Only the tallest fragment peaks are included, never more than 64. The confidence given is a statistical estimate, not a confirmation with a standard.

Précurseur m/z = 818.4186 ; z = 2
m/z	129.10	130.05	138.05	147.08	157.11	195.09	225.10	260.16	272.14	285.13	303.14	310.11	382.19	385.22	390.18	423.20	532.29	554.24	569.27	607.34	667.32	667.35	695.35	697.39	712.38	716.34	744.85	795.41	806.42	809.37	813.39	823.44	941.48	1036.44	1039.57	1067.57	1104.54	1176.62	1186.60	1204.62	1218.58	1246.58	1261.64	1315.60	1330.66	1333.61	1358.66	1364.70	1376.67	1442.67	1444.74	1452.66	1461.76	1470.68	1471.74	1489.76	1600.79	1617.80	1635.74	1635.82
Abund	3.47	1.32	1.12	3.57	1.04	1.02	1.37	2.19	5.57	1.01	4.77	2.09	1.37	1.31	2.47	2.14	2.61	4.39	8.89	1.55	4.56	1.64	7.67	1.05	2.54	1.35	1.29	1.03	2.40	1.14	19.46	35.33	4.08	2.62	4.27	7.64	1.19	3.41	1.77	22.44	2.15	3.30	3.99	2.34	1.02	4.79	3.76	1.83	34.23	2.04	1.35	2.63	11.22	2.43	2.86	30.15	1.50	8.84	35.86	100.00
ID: RDIFYKPFHGDIQ, 0.99
Modified residues: none | Elemental formula: C77H110N20O20 | Error: +1.3 ppm | Share of listed intensity explained: 78% | From protein: Plexin-B2 (PLXNB2, O15031) | Location: 338-350 | Species: Homo sapiens | Order not fixed by the main ion series: R1-D2
Fragment ions:
- 130.05: y1-NH3
- 147.08: y1
- 195.09: int. HG
- 260.16: y2
- 272.14: b2
- 285.13: int. FH
- 310.11: int. HGD
- 382.19: int. PFH
- 385.22: b3
- 423.20: int. HGDI
- 532.29: b4
- 554.24: int. PFHGD
- 569.27: y5
- 667.32: int. PFHGDI
- 667.35: a5
- 695.35: b5
- 716.34: y6
- 806.42: b6-NH3
- 813.39: y7
- 823.44: b6
- 941.48: y8
- 1039.57: a8
- 1067.57: b8
- 1104.54: y9
- 1176.62: a9
- 1204.62: b9
- 1261.64: b10
- 1358.66: b11-H2O
- 1364.70: y11
- 1376.67: b11
- 1461.76: a12
- 1471.74: b12-H2O
- 1489.76: b12
- 1635.82: prec

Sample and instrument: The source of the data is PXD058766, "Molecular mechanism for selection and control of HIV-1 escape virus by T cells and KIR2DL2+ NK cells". Organisms in this study: Homo sapiens and Human immunodeficiency virus 1. Conditions of this sample: strain: CD4.221-C*12:02; material: B lymphoblastoid cells; treatment: HIV-1 NL4-3 PolV472A infection; genotype: virus Pol V472A mutant; time: 3 days post infection; extract: HLA class I peptides (W6/32 immunoprecipitation); fraction: odd fraction pool. Protease: none. The data come from Q Exactive HF.